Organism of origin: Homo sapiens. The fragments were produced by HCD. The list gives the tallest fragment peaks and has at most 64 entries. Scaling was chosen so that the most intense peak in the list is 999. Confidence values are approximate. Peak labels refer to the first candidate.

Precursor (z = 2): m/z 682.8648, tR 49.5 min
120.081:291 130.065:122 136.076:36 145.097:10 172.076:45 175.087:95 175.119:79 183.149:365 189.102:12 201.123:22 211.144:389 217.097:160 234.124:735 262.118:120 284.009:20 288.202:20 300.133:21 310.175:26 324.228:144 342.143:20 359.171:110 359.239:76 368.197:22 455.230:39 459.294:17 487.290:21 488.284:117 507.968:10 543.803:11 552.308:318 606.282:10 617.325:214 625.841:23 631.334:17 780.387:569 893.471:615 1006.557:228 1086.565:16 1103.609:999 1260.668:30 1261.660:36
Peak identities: 175.119 [y1 +R], 288.202 [y2 +L], 359.239 [y3 +A], 488.284 [y4 +E], 617.325 [y5 +E], 780.387 [y6 +Y], 893.471 [y7 +L], 1006.557 [y8 +L], 1103.609 [y9 +P], 552.308 [y9²⁺], 625.841 [y10²⁺ +F], 262.118 [b2 +NF], 359.171 [b3 +P], 342.143 [b3-NH3], 455.230 [b4-NH3], 234.124 [a2], 183.149 [int(PL-CO)], 211.144 [int(PL)], 324.228 [int(PLL)], 487.290 [int(PLLY)], 120.081 [imm(F)], 136.076 [imm(Y)]
Assignment: NFPLLYEEALR
Match confidence: 99%
Close rivals: n/a
Chemical formula: C64H97N15O18
Theoretical neutral mass: 1363.7136 Da
Mass error: +1.1 ppm
Intensity explained: 89%
Bonds covered: 10 of 10
Taxon: Homo sapiens
Order taken from the database: none